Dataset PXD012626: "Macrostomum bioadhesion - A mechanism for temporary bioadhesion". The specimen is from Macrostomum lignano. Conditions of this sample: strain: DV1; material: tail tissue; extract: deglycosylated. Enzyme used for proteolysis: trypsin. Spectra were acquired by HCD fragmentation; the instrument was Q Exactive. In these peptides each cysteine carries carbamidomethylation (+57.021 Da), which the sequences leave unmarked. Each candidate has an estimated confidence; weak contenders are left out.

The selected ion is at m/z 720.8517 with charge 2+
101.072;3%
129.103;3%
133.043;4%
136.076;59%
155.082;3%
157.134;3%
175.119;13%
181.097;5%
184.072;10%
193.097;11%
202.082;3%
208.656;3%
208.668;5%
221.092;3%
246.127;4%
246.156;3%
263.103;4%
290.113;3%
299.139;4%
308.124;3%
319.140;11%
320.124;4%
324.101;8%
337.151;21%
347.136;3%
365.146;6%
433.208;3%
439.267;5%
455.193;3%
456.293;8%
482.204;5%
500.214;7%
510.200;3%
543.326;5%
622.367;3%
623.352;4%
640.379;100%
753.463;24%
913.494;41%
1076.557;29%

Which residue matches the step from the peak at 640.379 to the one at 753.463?
Gap of 113.084 observed, consistent with residue mass 113.084 for leucine or isoleucine (L/I).

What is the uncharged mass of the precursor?
1439.689 Da, the result of (m/z minus 1.00728) times 2.

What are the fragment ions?
immonium C(cam)	133.043
immonium Y	136.076
y_1	175.119
b_3-H2O	184.072
int. GY-CO	193.097
b_3	202.082
int. GY	221.092
y_2	246.156
int. SGY-H2O	290.113
int. SGY	308.124
int. YC	324.101
a_4	337.151
b_4-H2O	347.136
b_4	365.146
y_4-NH3	439.267
y_4	456.293
b_5-H2O	510.200
y_5	543.326
y_6-H2O	622.367
y_6-NH3	623.352
y_6	640.379
y_7	753.463
y_8	913.494
y_9	1076.557

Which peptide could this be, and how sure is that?
GSGYYCLPSPLAR (prob. 99%)

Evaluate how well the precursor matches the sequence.
Against the calculated m/z of 720.8506, the error is +1.5 ppm.